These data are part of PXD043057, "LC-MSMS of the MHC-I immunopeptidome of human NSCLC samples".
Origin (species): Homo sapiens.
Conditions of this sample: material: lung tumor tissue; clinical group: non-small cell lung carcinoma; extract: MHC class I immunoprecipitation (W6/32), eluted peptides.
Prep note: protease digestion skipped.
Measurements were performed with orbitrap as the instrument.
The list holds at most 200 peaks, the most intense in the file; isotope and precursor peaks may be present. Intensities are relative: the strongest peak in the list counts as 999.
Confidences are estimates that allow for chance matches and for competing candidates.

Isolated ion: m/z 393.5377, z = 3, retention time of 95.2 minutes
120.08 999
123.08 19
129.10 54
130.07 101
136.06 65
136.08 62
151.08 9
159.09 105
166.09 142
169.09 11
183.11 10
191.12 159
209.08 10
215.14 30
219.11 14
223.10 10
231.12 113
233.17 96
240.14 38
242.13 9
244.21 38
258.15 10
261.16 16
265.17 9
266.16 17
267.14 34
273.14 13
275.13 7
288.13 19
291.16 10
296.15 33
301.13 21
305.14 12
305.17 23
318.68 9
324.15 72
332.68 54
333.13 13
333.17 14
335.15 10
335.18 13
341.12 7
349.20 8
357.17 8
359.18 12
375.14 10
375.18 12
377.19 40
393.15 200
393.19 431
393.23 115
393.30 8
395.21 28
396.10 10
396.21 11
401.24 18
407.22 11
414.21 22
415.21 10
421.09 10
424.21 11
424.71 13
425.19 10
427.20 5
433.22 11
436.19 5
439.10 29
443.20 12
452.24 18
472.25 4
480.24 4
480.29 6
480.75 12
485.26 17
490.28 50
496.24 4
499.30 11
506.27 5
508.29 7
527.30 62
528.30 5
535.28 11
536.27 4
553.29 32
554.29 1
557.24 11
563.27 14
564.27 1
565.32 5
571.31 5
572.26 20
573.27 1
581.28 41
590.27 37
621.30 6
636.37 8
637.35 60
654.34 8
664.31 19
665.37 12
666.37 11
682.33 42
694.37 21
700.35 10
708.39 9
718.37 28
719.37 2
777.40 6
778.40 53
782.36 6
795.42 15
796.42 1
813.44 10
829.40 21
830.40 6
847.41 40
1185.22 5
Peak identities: 120.08 = imm. F; 159.09 = imm. W; 166.09 = y1+; 191.12 = a2+; 219.11 = b2+; 233.17 = FI-CO internal; 240.14 = EK-H2O internal; 258.15 = EK internal; 261.16 = FI internal; 266.16 = KH internal; 267.14 = y2+; 288.13 = WT internal; 296.15 = HW-CO internal; 324.15 = HW internal; 377.19 = EKH-H2O internal; 395.21 = EKH internal; 396.21 = EKH internal isotope; 415.21 = y6-H2O++; 424.21 = y6++; 425.19 = HWT internal; 452.24 = KHW internal; 480.75 = y7++; 508.29 = IEKH internal; 553.29 = KHWT internal; 554.29 = KHWT internal isotope; 572.26 = y4-H2O+; 573.27 = y4-H2O+ isotope; 581.28 = EKHW internal; 590.27 = y4+; 700.35 = y5-H2O+; 708.39 = b6-H2O+; 718.37 = y5+; 719.37 = y5+ isotope; 829.40 = y6-H2O+; 830.40 = y6-H2O+ isotope; 847.41 = y6+
Interpretation: AFIEKHWTF
Estimated confidence: 0.99
Competing matches: none in contention
Calculated mass: 1177.5920 Da | Bonds covered: 6 of 8 | Source protein: Cysteine-rich protein 2-binding protein (KAT14, Q9H8E8) | Protein positions: 154-162 | Protein's organism: Homo sapiens | Neutral mass: 1177.591 Da